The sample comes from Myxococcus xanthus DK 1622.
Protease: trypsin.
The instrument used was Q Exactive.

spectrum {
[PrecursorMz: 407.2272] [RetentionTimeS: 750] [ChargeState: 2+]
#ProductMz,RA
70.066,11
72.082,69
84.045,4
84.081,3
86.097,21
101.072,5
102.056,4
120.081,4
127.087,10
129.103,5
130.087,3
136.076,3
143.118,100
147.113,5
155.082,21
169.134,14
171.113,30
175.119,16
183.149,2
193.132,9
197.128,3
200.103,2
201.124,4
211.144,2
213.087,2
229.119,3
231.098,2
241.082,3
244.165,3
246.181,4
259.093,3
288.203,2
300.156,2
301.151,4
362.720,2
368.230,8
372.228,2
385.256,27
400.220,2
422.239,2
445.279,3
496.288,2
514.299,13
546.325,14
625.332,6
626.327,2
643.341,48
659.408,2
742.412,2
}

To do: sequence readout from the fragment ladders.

Given a precursor m/z of 407.2272 and a charge of 2+, the neutral mass equals 812.440 Da.

y ions: C-terminus first, starting mass water plus a proton (19.018):
y1 175.119: +156.101 = R
y2 288.203: +113.084 = L/I
y3 385.256: +97.053 = P
y4 514.299: +129.043 = E
y5 643.341: +129.042 = E
y6 742.412: +99.071 = V
From the final y ion to the whole peptide (MH+): 71.04 = A

b-ion ladder, read starting at the N-terminus, from a single proton (1.007):
b2 171.113: +170.106 = a mass that would fit A + V, or G + L/I
b3 300.156: +129.043 = E

Match: AVEEPLR, calculated mass 812.439 Da. Telling L from I takes more than these masses.

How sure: 99%
Interpreted peaks: y1 (175.119), y2 (288.203), y3 (385.256), y4 (514.299), y5 (643.341), y6 (742.412), b2 (171.113), b3 (300.156), y3-NH3 (368.230), y4-H2O (496.288), y5-H2O (625.332), a2 (143.118), int. PL-CO (183.149), int. VE-CO (201.124), int. PL (211.144), int. VE (229.119), int. EE-CO (231.098), int. EE-H2O (241.082), int. EE (259.093), immonium P (70.066), immonium V (72.082), immonium E-H2O (84.045), immonium L/I (86.097), immonium E (102.056)